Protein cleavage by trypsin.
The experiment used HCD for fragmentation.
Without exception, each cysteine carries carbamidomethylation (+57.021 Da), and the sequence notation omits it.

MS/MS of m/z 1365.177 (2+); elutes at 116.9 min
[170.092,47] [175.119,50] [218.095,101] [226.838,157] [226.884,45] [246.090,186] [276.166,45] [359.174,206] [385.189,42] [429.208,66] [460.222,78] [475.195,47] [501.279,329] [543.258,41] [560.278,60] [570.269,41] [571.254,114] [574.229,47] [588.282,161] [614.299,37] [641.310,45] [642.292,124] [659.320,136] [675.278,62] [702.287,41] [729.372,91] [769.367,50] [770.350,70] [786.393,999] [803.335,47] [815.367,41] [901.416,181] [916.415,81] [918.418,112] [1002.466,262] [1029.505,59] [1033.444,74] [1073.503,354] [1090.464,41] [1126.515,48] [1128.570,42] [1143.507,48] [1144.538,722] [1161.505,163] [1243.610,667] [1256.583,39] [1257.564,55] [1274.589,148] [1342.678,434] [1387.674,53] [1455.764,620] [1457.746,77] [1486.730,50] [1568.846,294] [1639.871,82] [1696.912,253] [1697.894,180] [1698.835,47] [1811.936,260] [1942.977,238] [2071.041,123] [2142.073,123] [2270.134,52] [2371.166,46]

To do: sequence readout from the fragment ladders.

Precursor at m/z 1365.177 and 2+, hence neutral mass 2728.339 Da.

y series (read from the C-terminus; start 19.018, water plus a proton):
y1 175.119: +156.101 = R
y2 276.166: +101.047 = T
y4 501.279: +225.113 = perhaps P + Q (order unknown)
y6 729.372: +228.093 = perhaps D + L/I, or E + V, or M + P, or N + N (order unknown)
y7 786.393: +57.021 = G
y8 901.416: +115.023 = D
y9 1002.466: +101.050 = T
y10 1073.503: +71.037 = A
y11 1144.538: +71.035 = A
y12 1243.610: +99.072 = V
y13 1342.678: +99.068 = V
y14 1455.764: +113.086 = L/I
y15 1568.846: +113.082 = L/I
y16 1639.871: +71.025 = A
y17 1696.912: +57.041 = G
y18 1811.936: +115.024 = D
y19 1942.977: +131.041 = M
y20 2071.041: +128.064 = Q
y21 2142.073: +71.032 = A
y ion 2270.134: +128.061 = perhaps Q, or A + G (order unknown)
y ion 2371.166: +101.032 = T
Remainder from the last y ion to MH+: 358.18 = residues not identified by this step

Take a proton (1.007) as the start and read the b series from the N-terminus:
b2 246.090: +245.083 = perhaps M + N (order unknown)
b3 359.174: +113.084 = L/I
b4 460.222: +101.048 = T
b ion 588.282: +128.060 = perhaps Q, or A + G (order unknown)
b ion 659.320: +71.038 = A
b ion 918.418: +259.098 = perhaps C(+57.02) + V, or M + Q (order unknown)
b ion 1033.444: +115.026 = D
b ion 1090.464: +57.020 = G
b ion 1161.505: +71.041 = A
b ion 1274.589: +113.084 = L/I
b ion 1387.674: +113.085 = L/I
b ion 1486.730: +99.056 = V

These steps get as far as <gap 245.083>LT<gap 128.060>AQMDGALLVVAATDG<gap 228.093><gap 225.113>TR, leaving the gaps open. I and L are not distinguished.

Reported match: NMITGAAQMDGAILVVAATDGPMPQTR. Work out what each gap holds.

- NM: calculated 245.083, observed 245.083
- GA: calculated 128.059, observed 128.060
- PM: calculated 228.093, observed 228.093
- PQ: calculated 225.111, observed 225.113
Peptide mass: 2728.335 Da (calculated).

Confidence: near certain
Labelled peaks:
y1: 175.119
a2: 218.095
b2: 246.090
y2: 276.166
b3: 359.174
b4: 460.222
y4: 501.279
b6-H2O: 570.269
b6-NH3: 571.254
b6: 588.282
b7-H2O: 641.310
b7-NH3: 642.292
b7: 659.320
y6: 729.372
b8-H2O: 769.367
b8-NH3: 770.350
y7: 786.393
y8: 901.416
b9: 918.418
y9: 1002.466
b10: 1033.444
y10: 1073.503
b11: 1090.464
y11: 1144.538
b12: 1161.505
y12: 1243.610
b13-H2O: 1256.583
b13-NH3: 1257.564
b13: 1274.589
y13: 1342.678
b14: 1387.674
y14: 1455.764
b15: 1486.730
y15: 1568.846
y16: 1639.871
y17: 1696.912
y18: 1811.936
y19: 1942.977
y20: 2071.041
y21: 2142.073
y23: 2270.134
y24: 2371.166